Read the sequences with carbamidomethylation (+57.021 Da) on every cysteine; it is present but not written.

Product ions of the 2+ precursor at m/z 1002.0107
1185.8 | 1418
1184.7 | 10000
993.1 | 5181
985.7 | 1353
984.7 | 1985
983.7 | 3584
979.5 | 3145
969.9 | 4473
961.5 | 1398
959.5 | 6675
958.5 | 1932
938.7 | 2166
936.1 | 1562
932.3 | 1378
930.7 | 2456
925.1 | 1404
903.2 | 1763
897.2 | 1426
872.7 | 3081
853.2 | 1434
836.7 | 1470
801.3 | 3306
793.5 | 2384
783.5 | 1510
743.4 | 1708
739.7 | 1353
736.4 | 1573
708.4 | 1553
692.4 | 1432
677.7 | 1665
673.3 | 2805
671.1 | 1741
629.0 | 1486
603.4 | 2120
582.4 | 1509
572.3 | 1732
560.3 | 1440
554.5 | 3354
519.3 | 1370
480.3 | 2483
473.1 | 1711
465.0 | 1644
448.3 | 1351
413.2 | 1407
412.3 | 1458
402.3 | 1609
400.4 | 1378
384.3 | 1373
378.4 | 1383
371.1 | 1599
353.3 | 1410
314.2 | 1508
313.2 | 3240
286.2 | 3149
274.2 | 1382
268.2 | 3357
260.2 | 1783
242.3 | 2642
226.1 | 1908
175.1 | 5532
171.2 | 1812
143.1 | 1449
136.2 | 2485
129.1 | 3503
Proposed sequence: SATASTATQPKPLEW(+31.99)LNR - probable
Modifications: dioxidation on W15
Molecular formula: C86H139N25O30
Calculated mass: 2002.0120 Da
Share of listed intensity explained: 40%
Cleavages seen: 8 of 17
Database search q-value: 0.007
Measured neutral mass: 2002.007 Da
Residues whose order the peaks leave open: A2-T3, A4-S5, A7-Q9, P10-K11, P12-W15, L16-N17
Fragment annotation: 175.1 y1, 242.3 b3-H2O, 260.2 b3, 313.2 b4-H2O, 384.3 y3-H2O, 402.3 y3, 519.3 b6, 572.3 b7-H2O, 603.4 y4-NH3, 673.3 b8-H2O, 793.5 y13^2, 801.3 b9-H2O or b15^2, 872.7 y15^2, 958.5 y17^2, 959.5 y7, 993.1 prec-H2O^2, 1184.7 y9, 1185.8 y9 iso1

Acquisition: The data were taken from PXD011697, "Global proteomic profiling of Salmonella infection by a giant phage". Protein digestion was performed with trypsin. The spectra were recorded on Orbitrap Fusion Lumos. The fragment scans are low resolution (about ±0.5 m/z).